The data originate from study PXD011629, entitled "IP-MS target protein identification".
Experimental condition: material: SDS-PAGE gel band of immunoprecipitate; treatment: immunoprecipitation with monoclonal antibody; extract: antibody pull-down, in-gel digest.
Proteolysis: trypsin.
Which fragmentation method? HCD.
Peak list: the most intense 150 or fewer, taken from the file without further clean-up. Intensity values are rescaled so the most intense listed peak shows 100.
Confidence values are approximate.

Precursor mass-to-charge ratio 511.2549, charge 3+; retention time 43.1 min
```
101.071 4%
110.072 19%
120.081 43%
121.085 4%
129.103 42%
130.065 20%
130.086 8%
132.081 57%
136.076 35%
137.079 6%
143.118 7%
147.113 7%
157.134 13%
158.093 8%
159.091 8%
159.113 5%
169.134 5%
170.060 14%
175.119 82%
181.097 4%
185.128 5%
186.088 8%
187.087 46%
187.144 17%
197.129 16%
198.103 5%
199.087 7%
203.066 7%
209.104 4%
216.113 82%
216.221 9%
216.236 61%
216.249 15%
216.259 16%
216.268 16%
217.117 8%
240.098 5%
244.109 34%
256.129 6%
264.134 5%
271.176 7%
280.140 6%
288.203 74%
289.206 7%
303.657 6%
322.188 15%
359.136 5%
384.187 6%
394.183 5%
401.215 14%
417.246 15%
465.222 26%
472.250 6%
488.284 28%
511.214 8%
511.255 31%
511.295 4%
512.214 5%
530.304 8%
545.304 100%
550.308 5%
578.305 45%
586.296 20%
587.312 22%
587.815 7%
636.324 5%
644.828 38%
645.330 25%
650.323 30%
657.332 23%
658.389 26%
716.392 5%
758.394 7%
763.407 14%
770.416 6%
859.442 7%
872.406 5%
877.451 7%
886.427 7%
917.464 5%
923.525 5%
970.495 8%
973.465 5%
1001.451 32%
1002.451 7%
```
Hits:
- GWDSVDREVAEIR (firm)
Share of listed intensity explained: 35% | Backbone bonds with an ion: 7 of 12 | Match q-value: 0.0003 | Protein match: Solute carrier family 2, facilitated glucose transporter member 5 (SLC2A5, P22732) | Protein positions: 239-251 | Protein's organism: Homo sapiens | Order not shown by the fragments: G1-W2, S4-R7, E8-V9
Interpreted peaks: 158.093 (y(1)-NH3) | 159.091 (immonium W) | 175.119 (y(1)) | 216.113 (a(2)) | 244.109 (b(2)) | 271.176 (y(2)-NH3) | 288.203 (y(2)) | 289.206 (y(2) 13C) | 359.136 (b(3)) | 417.246 (y(3)) | 488.284 (y(4)) | 511.255 (parent(3+)) | 578.305 (y(10)-H2O(2+)) | 587.312 (y(10)(2+)) | 587.815 (y(10)(2+) 13C) | 644.828 (y(11)(2+)) | 645.330 (y(11)(2+) 13C) | 716.392 (y(6)) | 970.495 (y(8)-NH3)